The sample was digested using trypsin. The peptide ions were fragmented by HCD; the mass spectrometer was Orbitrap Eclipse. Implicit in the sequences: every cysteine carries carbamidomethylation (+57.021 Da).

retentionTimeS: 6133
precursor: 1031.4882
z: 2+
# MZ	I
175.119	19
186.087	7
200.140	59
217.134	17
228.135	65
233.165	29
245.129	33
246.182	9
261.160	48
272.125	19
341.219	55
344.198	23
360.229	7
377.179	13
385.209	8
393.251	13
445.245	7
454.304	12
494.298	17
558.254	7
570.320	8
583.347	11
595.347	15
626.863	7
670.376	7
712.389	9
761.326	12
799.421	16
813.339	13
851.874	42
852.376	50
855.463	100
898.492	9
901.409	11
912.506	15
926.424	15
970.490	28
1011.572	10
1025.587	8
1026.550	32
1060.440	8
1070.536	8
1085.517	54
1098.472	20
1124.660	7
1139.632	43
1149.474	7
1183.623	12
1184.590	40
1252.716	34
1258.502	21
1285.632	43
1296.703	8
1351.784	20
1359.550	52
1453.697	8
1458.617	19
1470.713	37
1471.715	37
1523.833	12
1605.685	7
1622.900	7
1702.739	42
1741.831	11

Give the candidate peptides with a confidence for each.
FIVPFVTCGDLSAYDSDR - very high

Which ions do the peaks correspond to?
m/z 175.119: y1+
m/z 233.165: a2+
m/z 261.160: b2+
m/z 344.198: internal VPF
m/z 360.229: b3+
m/z 377.179: y3+
m/z 445.245: internal PFVT
m/z 813.339: y7+
m/z 851.874: y15++
m/z 852.376: y15++ isotope
m/z 901.409: y16++
m/z 926.424: y8+
m/z 1098.472: y10+
m/z 1258.502: y11+
m/z 1359.550: y12+
m/z 1458.617: y13+
m/z 1605.685: y14+
m/z 1702.739: y15+
Likely interfering peptide: NIILEEGKEILVGDVGQTVDDPYTTFVK, charge 3, m/z 1031.54; its peaks: b2+ 228.135, y2+ 246.182, b3+ 341.219, y3+ 393.251, b4+ 454.304, y4+ 494.298, b5+ 583.347, y5+ 595.347, b6+ 712.389, y7+ 855.463, y8+ 970.490, b9+ 1026.550, y9+ 1085.517, b10+ 1139.632, y10+ 1184.590, b11+ 1252.716, y11+ 1285.632, b12+ 1351.784, y13+ 1470.713, b14+ 1523.833, b15+ 1622.900, y16+ 1741.831